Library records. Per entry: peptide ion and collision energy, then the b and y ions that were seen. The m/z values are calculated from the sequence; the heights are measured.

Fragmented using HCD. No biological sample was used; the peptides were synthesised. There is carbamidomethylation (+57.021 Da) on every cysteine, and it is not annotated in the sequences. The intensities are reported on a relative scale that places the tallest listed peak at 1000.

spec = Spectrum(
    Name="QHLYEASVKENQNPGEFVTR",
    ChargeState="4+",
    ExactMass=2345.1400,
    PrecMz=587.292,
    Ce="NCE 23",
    mz_values=[175.119,261.655,266.125,276.167,336.161,371.680,375.235,379.209,403.214,415.196,433.882,460.235,476.569,514.583,522.303,542.272,565.941,650.320,651.346,671.315,708.367,709.855,714.349,742.352,759.389,771.371,802.905,805.420,829.384,838.424,848.408,912.929,919.463,928.452],
    intensity_values=[10,50,40,90,30,50,150,30,1000,10,10,50,40,70,360,30,40,120,240,60,320,10,410,60,180,470,10,740,30,10,40,70,30,50],
    annotation=["y1","y4^2","b2","y2","b5^2","b6^2","y3","b3","y7^2","b7^2","b11^3","y8^2","b12^3","b13^3","y4","b4","b15^3","b11^2","y5","b5","y6","y12^2","b12^2","b6","y13^2","b13^2","y14^2","y7","b7","y15^2","b15^2","b16^2","y8","b8"]
)

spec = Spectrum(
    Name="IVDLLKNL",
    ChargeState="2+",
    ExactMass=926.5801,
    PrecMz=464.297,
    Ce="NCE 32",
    mz_values=[132.102,213.160,246.145,328.187,358.221,374.240,441.271,487.324,554.355,600.408,715.435,796.493,814.503],
    intensity_values=[190,680,180,930,40,1000,230,400,40,210,850,80,290],
    annotation=["y1","b2","y2","b3","y6^2","y3","b4","y4","b5","y5","y6","b7","y7"]
)

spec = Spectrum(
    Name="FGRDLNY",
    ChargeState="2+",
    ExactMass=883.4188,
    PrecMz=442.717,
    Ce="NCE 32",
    mz_values=[182.081,205.097,238.616,295.158,296.124,352.180,361.198,476.225,589.309,680.336,703.352,737.358],
    intensity_values=[590,40,80,20,40,40,90,600,490,30,1000,220],
    annotation=["y1","b2","b4^2","b5^2","y2","b6^2","b3","b4","b5","y5","b6","y6"]
)